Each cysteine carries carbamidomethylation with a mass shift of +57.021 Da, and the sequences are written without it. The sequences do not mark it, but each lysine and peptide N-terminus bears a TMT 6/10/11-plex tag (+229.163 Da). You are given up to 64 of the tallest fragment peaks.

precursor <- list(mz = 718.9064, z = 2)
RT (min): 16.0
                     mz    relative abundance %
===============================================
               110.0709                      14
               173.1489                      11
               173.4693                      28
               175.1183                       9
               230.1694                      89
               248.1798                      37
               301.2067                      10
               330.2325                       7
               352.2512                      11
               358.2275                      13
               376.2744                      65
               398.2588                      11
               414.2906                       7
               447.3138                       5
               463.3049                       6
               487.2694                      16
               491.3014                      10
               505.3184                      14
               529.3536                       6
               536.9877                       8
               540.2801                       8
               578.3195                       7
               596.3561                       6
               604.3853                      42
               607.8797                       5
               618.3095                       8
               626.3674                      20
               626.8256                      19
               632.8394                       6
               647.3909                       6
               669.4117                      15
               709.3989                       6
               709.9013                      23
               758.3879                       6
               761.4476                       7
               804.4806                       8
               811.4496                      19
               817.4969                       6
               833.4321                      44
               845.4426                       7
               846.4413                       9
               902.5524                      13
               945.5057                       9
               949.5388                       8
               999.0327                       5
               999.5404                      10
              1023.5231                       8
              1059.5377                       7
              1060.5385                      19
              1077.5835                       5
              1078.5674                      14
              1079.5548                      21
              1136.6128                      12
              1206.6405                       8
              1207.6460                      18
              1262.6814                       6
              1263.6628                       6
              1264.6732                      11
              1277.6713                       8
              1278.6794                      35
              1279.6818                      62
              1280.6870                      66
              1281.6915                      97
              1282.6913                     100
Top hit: AIGAGPDVEK and a sodium ion in place of a proton (+21.982 Da), position not fixed by the fragments [90%]
Source protein: 60S ribosomal protein L4-like protein (CTHT_0061540, G0SFC3) | Species: Chaetomium thermophilum | Measured neutral mass: 1435.798 Da
Matched peaks: [(230.1694, "whole tag"), (301.2067, "b1"), (376.2744, "y1"), (414.2906, "b2"), (505.3184, "y2"), (604.3853, "y3"), (709.9013, "p-H2O^2"), (833.4321, "b7"), (1023.5231, "y8"), (1136.6128, "y9")]

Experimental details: Sample origin: Thermochaetoides thermophila. Sample conditions: strain: CGMCC 3.17990; material: mycelium; medium: CCM medium; time: 3 days growth; temperature: 30, 50 and 55 °C mixed in one TMT set; fraction: 12. Protease used: trypsin. The measurements used Q Exactive Plus as the mass spectrometer and HCD for fragmentation.